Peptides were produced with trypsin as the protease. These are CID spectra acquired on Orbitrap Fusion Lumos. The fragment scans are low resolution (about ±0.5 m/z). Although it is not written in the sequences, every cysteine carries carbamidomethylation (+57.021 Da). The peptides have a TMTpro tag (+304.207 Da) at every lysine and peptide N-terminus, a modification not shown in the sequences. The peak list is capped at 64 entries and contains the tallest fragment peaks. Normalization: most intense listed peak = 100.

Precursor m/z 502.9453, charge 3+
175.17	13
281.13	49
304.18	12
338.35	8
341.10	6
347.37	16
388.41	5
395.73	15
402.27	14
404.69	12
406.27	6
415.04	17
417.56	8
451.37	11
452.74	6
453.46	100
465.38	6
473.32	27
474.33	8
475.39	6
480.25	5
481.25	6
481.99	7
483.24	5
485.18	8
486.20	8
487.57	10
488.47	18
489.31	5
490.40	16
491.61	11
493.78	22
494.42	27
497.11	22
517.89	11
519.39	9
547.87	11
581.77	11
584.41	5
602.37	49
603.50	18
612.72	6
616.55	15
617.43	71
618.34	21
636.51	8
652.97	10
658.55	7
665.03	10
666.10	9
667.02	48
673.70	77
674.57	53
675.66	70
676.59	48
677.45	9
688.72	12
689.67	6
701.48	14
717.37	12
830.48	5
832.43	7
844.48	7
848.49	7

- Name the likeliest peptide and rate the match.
  1. TLRDDEAGAVR: 99%

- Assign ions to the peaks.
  {"175.17": "y1", "338.35": "b3++", "395.73": "b4++", "402.27": "y4", "406.27": "b1", "453.46": "b5++", "473.32": "y5", "474.33": "y5 iso1", "497.11": "p-H2O+++", "517.89": "b6++", "519.39": "b2", "581.77": "b8++", "602.37": "y6", "603.50": "y6 iso1", "617.43": "b9++", "667.02": "b10++", "717.37": "y7", "832.43": "y8"}

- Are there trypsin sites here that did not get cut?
  Number missed: 1, directly after R3.

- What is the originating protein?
  Tapasin-related protein (Tapbpl, A6ILT2), residues 162 to 172.

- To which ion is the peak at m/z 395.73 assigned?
  It is b4++ at m/z 395.73: the first 4 residues (TLRD), charge 2+.

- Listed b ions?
  b1, b2, b3, b4, b5, b6, b8, b9 and b10.